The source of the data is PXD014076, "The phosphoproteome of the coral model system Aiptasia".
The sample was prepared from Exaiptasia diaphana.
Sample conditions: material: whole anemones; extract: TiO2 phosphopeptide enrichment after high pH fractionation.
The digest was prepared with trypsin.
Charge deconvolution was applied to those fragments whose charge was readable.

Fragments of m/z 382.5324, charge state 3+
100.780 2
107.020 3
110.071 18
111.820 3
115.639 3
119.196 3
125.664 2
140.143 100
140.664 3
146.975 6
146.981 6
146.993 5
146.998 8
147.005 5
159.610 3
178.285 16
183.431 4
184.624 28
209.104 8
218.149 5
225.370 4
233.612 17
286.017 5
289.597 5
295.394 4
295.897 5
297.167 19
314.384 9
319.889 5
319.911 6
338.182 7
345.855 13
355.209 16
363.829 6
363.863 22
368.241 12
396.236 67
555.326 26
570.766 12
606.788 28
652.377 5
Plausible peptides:
  ARS[+79.9663]VPSLHAK (99%)
Modified residues: phosphorylation on S3 | Formula: C46H81N16O16P | Calculated monoisotopic mass: 1144.5754 Da | Precursor mass error: -0.0 ppm | Intensity explained: 31% | Backbone bonds with an ion: 4 of 9 | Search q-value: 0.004 | Precursor neutral mass: 1144.575 Da | Order not shown by the fragments: A1-V4, S6-L7, A9-K10
Peak annotations: Imm-H = 110.071, y2 = 218.149, b3-H3PO4 = 297.167, y3-NH3 = 338.182, y3 = 355.209, b4-H3PO4 = 396.236, y5 = 555.326, y6 = 652.377